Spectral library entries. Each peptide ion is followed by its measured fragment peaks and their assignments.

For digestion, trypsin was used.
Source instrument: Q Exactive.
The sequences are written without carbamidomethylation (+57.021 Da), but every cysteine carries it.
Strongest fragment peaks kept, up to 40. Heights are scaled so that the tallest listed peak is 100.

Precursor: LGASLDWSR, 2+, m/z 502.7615
101.072	6	int. GA-CO
110.072	17	?
120.081	11	?
129.066	3	int. GA
129.102	15	?
130.087	6	?
131.081	4	int. AS-CO
136.076	6	?
143.118	17	a2
147.113	8	?
159.077	5	int. AS
159.092	6	imm(W)
159.113	6	?
161.092	6	?
167.056	3	?
169.098	5	?
171.112	58	b2
173.129	6	?
175.119	18	y1
183.113	3	?
187.108	39	?
189.087	3	?
215.103	3	?
242.149	12	b3
245.124	3	y2-NH3
261.157	6	?
262.152	7	y2
299.061	12	?
311.172	6	b4-H2O
316.152	5	int. SLD
448.230	52	y3
563.256	42	y4
632.317	6	?
676.340	27	y5
745.374	5	?
763.373	53	y6
834.409	39	y7
873.420	8	y8-H2O
874.424	8	y8-H2O+i
891.430	100	y8
Probability: 99%

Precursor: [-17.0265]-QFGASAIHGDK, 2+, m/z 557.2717
102.056	2	?
110.072	11	imm(H)
120.081	9	imm(F)
129.066	2	int. GA
129.103	11	y1-H2O
130.087	5	y1-NH3
147.113	8	y1
169.134	2	?
171.113	2	?
175.119	7	?
197.128	2	?
201.124	2	?
216.098	2	int. GAS
231.114	12	a2
255.146	2	?
259.108	16	b2
272.173	100	?
288.135	8	a3
310.116	2	int. HGD
316.130	13	b3
319.162	12	y3
359.173	7	a4
364.194	8	y7²⁺
387.167	9	b4
428.216	2	y9²⁺
438.211	2	y4-H2O
456.227	19	y4
457.222	3	?
474.198	3	b5
527.226	5	b6-H2O
548.263	2	prec-H2O²⁺
569.303	9	y5
581.266	2	?
640.339	11	y6
709.372	2	y7-H2O
727.375	27	y7
798.415	3	y8
855.430	6	y9
980.442	5	?
1093.528	2	?
Probability: 99%

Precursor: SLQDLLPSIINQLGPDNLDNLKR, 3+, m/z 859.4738
101.071	33	imm(Q)
120.081	23	?
136.075	10	?
173.129	60	a2
175.119	26	y1
185.093	8	int. PS
193.098	8	?
201.124	22	b2
229.118	6	int. DL
237.124	9	?
244.093	34	int. QD
280.164	8	int. LPS-H2O
298.176	12	int. LPS
329.182	7	b3
357.177	35	int. LQD
383.270	8	?
411.263	12	int. LLPS
444.211	11	b4
530.341	20	y4
539.285	7	b5-H2O
557.294	13	b5
653.355	7	b6-NH3
749.404	7	?
872.494	13	y7
945.505	9	y17-NH3²⁺
954.016	52	y17²⁺
954.528	100	?
955.018	60	?
1011.051	21	?
1084.572	31	y9
1125.599	9	?
1141.602	78	y10
1254.673	28	y11
1255.673	28	y11+i
1496.775	33	y13
1498.760	8	?
1609.840	8	y14
Probability: 99%